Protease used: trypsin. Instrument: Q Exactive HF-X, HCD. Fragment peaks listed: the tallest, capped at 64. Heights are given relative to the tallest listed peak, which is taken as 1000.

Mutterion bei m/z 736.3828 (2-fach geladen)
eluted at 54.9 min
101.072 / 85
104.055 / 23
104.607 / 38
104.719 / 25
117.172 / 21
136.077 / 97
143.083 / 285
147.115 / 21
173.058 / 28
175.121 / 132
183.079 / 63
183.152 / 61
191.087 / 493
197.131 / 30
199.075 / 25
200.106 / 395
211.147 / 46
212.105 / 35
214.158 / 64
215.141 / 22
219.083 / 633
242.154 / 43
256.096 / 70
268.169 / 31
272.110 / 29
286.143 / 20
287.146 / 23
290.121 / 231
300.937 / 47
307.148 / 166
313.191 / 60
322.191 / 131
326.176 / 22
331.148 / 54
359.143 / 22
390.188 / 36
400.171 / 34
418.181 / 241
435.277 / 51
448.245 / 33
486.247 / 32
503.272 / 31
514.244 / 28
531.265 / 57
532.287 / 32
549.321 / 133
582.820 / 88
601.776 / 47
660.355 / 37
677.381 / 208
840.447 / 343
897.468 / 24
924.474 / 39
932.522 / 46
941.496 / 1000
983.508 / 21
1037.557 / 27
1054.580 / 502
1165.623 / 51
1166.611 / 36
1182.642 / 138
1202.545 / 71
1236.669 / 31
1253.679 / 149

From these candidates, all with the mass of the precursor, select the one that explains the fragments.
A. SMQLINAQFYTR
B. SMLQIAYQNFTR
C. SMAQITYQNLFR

C: SMAQITYQNLFR. Ion types: b and y; matched: 3 for A, 3 for B and 14 for C.

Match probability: 99%
Fragment matches: imm. Q at 101.072, imm. M at 104.055, imm. Y at 136.077, y1 at 175.121, a2 at 191.087, int. IT-H2O at 197.131, int. AQ at 200.106, int. QI-CO at 214.158, int. IT at 215.141, b2 at 219.083, int. QI at 242.154, b3-H2O at 272.110, b3 at 290.121, int. AQI at 313.191, y2 at 322.191, int. MAQ at 331.148, a4 at 390.188, b4-H2O at 400.171, b4 at 418.181, y3 at 435.277, a5 at 503.272, b5-NH3 at 514.244, b5 at 531.265, y4 at 549.321, y9-H2O++ at 582.820, y5-NH3 at 660.355, y5 at 677.381, y6 at 840.447, y7-NH3 at 924.474, y7 at 941.496, y8-NH3 at 1037.557, y8 at 1054.580, y9-NH3 at 1165.623, y9 at 1182.642, y10 at 1253.679